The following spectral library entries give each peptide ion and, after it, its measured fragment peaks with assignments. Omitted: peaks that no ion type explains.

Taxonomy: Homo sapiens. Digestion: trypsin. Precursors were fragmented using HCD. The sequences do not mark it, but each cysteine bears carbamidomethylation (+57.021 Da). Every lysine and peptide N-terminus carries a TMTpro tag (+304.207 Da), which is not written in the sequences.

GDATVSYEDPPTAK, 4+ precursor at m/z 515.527
136.0754 | 78% imm. Y
171.1126 | 8% int PT-CO
185.0917 | 14% int DP-CO
187.1076 | 6% int VS
195.1124 | 8% int PP
199.1073 | 7% int PT
213.0866 | 7% int DP
223.1074 | 79% int SY-CO
251.1023 | 22% int SY
261.6828 | 6% y2(2+)
265.1176 | 7% int YE-CO
270.1438 | 5% int PTA
278.1490 | 7% int PPT-H2O
293.1128 | 8% int YE
296.1601 | 8% int PPT
303.2018 | 8% y3-H2O(2+)
305.2149 | 13% whole tag
351.7285 | 6% y4-H2O(2+)
360.7330 | 21% y4(2+)
380.1445 | 5% int SYE
400.2537 | 58% y5-H2O(2+)
408.1395 | 11% int YED
409.2590 | 54% y5(2+)
451.3211 | 59% y1
477.2634 | 82% b2
495.1709 | 6% int SYED
520.3059 | 10% a3
522.3576 | 56% y2
548.3005 | 74% b3
605.3954 | 15% y3-H2O
621.3544 | 16% a4
623.4056 | 36% y3
631.3378 | 84% b4-H2O
649.3477 | 100% b4
702.4482 | 21% y4-H2O
720.4597 | 33% y4
730.4052 | 8% b5-H2O
748.4179 | 12% b5
799.5014 | 11% y5-H2O
817.4348 | 10% b6-H2O
817.5137 | 16% y5
835.4491 | 7% b6
Chance of being right: 99%

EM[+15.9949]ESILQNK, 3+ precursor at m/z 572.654
242.1497 | 13% int LQ
305.2154 | 31% whole tag
434.2569 | 47% b1
451.3205 | 80% y1
548.3348 | 17% y2-NH3
565.3621 | 95% y2
581.2917 | 38% b2
646.3367 | 14% b3-CH4SO
675.4084 | 8% y3-H2O
676.3933 | 40% y3-NH3
682.3408 | 8% a3
693.4205 | 44% y3
710.3334 | 51% b3
733.3663 | 33% b4-CH4SO
769.3715 | 8% a4
779.3553 | 49% b4-H2O
797.3657 | 100% b4
806.5052 | 19% y4
846.4468 | 18% b5-CH4SO
882.4539 | 21% a5
892.4384 | 15% b5-H2O
910.4485 | 46% b5
989.5878 | 7% y6-NH3
1023.5352 | 8% b6
Chance of being right: 99%

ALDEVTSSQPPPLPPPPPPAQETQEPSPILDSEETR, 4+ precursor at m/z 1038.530
157.0966 | 7% int PS-CO
167.1174 | 12% int PP-CO
175.1185 | 9% y1
183.1487 | 19% int PL-CO
185.0915 | 9% int PS
195.1122 | 23% int PP
211.1436 | 10% int PL
230.1129 | 13% int TQ
240.0973 | 9% int QE-H2O
258.1078 | 14% int QE
276.1660 | 18% y2
308.1962 | 15% int PPL
359.1552 | 8% int QET
376.2521 | 14% b1
394.2076 | 8% int PPAQ
405.2484 | 59% int PPPL
489.3362 | 13% b2
530.2668 | 12% y9(2+)
599.3533 | 13% int PPPLPP
604.3627 | 34% b3
621.2816 | 45% y5
733.4051 | 81% b4
736.3079 | 20% y6
832.4732 | 60% b5
849.3933 | 30% y7
915.5150 | 9% b6-H2O
933.5214 | 26% b6
1002.5423 | 9% b7-H2O
1020.5524 | 12% b7
1062.5039 | 10% y19(2+)
1063.0065 | 22% y19(2+) isotope
1089.5753 | 19% b8-H2O
1107.5885 | 13% b8
1111.0305 | 9% y20(2+)
1111.5327 | 22% y20(2+) isotope
1146.5601 | 9% y10
1159.5558 | 12% y21(2+)
1207.6477 | 9% a9
1217.6313 | 29% b9-H2O
1235.6422 | 39% b9
1243.6122 | 100% y11
1372.6537 | 12% y12
1373.6575 | 12% y12 isotope
Chance of being right: 99%

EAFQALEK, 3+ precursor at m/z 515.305
120.0804 | 98% imm. F
157.1332 | 8% int AL-CO
172.1077 | 2% int QA-CO
185.1282 | 3% int AL
191.1173 | 1% int AF-CO
200.1028 | 2% int QA
215.1387 | 4% int LE-CO
219.1122 | 1% int AF
226.1639 | 1% y1(2+)
243.1338 | 2% int LE
276.1337 | 5% int FQ
281.6804 | 3% y2-H2O(2+)
305.2157 | 6% whole tag
347.1699 | 1% int AFQ
406.2641 | 2% a1
434.2585 | 23% b1
451.3212 | 41% y1
477.3004 | 5% a2
487.2853 | 3% b2-H2O
505.2953 | 100% b2
562.3525 | 11% y2-H2O
580.3635 | 50% y2
624.3685 | 12% a3
634.3521 | 2% b3-H2O
652.3633 | 60% b3
693.4475 | 15% y3
752.4260 | 5% a4
764.4850 | 10% y4
780.4216 | 30% b4
823.4613 | 3% a5
834.4320 | 2% b5-NH3
851.4584 | 20% b5
875.5195 | 1% y5-NH3
Chance of being right: 99%